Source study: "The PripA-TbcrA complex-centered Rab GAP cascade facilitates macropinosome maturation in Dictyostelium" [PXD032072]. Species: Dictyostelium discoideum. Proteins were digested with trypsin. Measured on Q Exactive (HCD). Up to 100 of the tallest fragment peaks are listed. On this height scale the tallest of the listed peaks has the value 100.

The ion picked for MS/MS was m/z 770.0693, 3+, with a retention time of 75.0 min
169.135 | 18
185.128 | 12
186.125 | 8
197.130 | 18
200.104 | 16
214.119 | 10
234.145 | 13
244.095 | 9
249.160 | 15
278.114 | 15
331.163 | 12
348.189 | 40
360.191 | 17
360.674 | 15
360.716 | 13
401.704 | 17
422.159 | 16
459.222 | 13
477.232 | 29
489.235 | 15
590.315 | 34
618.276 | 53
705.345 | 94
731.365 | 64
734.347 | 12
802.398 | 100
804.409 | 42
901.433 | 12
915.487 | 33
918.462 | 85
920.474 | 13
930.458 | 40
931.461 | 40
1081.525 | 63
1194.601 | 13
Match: LAPVYEELAQLYNVDIENSK (prob. 99%)
Mods: none | Formula: C104H162N24O35 | Matched intensity: 84% | Bonds covered: 12 of 19 | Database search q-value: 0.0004 | Source protein: Thioredoxin domain-containing protein (DDB_G0293378, Q54BW3) | Residues: 57-76 | Observed mass: 2307.186 Da | Order not fixed by the main ion series: L1-A2, P3-E7, A9-Q10, S19-K20
Fragment matches: 169.135 internal-PV-CO; 185.128 b2; 186.125 internal-NV-CO; 197.130 internal-PV; 200.104 internal-AQ; 214.119 internal-NV; 234.145 y2; 244.095 internal-EN; 278.114 internal-YN; 331.163 y3-NH3; 348.189 y3; 360.191 internal-PVY; 422.159 internal-YEE; 459.222 y4-H2O; 477.232 y4; 489.235 internal-PVYE; 590.315 y5; 618.276 internal-PVYEE; 705.345 y6; 731.365 internal-PVYEEL; 802.398 b7; 804.409 y7; 901.433 y8-NH3; 915.487 b8; 918.462 y8; 1081.525 y9; 1194.601 y10